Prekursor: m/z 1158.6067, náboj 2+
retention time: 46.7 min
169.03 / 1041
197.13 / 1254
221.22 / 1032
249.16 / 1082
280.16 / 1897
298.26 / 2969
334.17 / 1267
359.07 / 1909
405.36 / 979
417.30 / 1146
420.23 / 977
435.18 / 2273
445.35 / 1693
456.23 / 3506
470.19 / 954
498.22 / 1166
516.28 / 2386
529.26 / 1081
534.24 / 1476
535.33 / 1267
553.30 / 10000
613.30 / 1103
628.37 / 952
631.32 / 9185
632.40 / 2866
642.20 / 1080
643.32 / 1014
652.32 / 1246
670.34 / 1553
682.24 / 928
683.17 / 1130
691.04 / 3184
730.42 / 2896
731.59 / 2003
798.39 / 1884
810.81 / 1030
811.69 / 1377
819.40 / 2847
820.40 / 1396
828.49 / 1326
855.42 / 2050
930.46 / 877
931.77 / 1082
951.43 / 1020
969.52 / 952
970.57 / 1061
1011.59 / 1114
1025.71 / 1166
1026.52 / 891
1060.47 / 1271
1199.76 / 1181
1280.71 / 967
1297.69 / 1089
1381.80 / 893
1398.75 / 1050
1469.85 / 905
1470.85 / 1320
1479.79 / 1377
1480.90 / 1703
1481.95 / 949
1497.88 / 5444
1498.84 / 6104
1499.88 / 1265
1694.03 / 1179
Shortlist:
1. VTVGTANGKPGDTVTVPVTFADVA - 90%
PTMs: none | Chemical formula: C102H166N26O35 | Theoretical neutral mass: 2315.2009 Da | Precursor mass error: -0.9 ppm | Bond coverage: 6 of 23 | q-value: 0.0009 | From protein: Cellulosome anchoring protein cohesin region (Ccel_0728, B8I7V0) | Species: Ruminiclostridium cellulolyticum | Observed mass: 2315.199 Da | Peptide ends: one end was not made by the enzyme | Residues whose order the peaks leave open: V1-A6, N7-K9, P10-V14, P17-V18, T19-A24
What each peak is: 529.26 = b6, 682.24 = b8-H2O, 683.17 = b8-NH3, 691.04 = b15-H2O^2, 819.40 = y8, 820.40 = y8+i, 828.49 = b9, 1280.71 = b14-NH3, 1297.69 = b14, 1381.80 = b15-NH3, 1398.75 = b15, 1469.85 = a16, 1470.85 = y15-H2O, 1479.79 = b16-H2O, 1480.90 = b16-NH3, 1481.95 = b16-NH3+i, 1497.88 = b16, 1498.84 = b16+i, 1694.03 = b18

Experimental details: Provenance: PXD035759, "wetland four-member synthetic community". Recorded for this sample: organism: Ruminiclostridium cellulolyticum + Desulfovibrio vulgaris + Methanospirillum hungatei + Methanosaeta concilii; strain: H10 + Hildenborough + JF-1 + GP6; material: cells (quad-culture cell pellet); medium: modified VM medium with 10 g/L cellulose. Protease: trypsin. Instrument: LTQ Orbitrap Elite; fragmentation: HCD. Expect fragment mass errors of up to 0.5 m/z.